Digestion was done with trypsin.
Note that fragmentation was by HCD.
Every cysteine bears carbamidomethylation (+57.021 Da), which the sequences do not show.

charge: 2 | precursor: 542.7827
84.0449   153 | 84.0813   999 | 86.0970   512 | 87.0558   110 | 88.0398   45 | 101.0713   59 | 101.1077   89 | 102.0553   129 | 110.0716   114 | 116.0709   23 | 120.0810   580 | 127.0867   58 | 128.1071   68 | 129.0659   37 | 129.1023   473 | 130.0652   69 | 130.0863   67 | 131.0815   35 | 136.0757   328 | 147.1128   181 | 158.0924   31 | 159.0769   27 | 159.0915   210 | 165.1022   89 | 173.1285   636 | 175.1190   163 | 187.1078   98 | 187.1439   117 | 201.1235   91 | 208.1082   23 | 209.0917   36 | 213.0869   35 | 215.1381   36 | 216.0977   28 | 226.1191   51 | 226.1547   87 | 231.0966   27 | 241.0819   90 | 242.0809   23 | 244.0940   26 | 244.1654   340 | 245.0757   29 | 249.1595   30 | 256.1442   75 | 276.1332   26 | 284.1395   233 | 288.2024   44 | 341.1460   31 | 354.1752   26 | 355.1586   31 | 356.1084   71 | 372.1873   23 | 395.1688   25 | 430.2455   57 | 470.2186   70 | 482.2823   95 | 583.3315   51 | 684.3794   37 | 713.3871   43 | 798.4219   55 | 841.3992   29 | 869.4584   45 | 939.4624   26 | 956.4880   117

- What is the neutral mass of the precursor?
  Computed: 1083.551 Da. Method: (m/z − 1.00728) × 2.

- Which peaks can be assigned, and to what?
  {"immonium E-H2O": 84.0449, "immonium K-NH3": 84.0813, "immonium N": 87.0558, "a1": 101.1077, "immonium E": 102.0553, "y1-H2O": 129.1023, "y1-NH3": 130.0863, "y1": 147.1128, "immonium W": 159.0915, "b2-NH3": 226.1191, "y2-H2O": 226.1547, "y2": 244.1654, "b3-H2O": 354.1752, "b3-NH3": 355.1586, "b3": 372.1873, "y3": 430.2455, "y7-NH3++": 470.2186, "b6": 841.3992}

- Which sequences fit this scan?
    KNEPWWPK, probability 0.98
Likely co-fragmented peptide: SIEEDVSANTTGHLR (3+), giving y1 175.1190, b2 201.1235, y2 288.2024, y4 482.2823, y5 583.3315, y6 684.3794, y7 798.4219, y8 869.4584, y9 956.4880